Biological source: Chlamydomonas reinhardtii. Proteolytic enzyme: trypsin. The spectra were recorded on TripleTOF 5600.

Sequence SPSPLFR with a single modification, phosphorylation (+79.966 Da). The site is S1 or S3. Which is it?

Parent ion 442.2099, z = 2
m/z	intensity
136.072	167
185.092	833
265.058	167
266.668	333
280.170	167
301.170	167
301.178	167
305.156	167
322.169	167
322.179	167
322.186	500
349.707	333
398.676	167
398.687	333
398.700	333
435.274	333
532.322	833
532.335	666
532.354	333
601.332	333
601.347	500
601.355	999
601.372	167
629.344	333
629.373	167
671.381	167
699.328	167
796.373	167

The residue carrying it is S3: SPS[Phospho]PLFR. The evidence from b2 at 185.092, y6^2 at 398.687 and y5 at 699.328 fits S3 and not S1.

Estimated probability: 0.99
Annotated peaks:
- b2, 185.092
- int(PS[Phospho]), 265.058
- y4^2, 266.668
- y5-H3PO4^2, 301.178
- y2-NH3, 305.156
- y2, 322.186
- y6-H3PO4^2, 349.707
- y6^2, 398.687
- y3, 435.274
- y4, 532.322
- y5-H3PO4, 601.347
- y5, 699.328
- y6, 796.373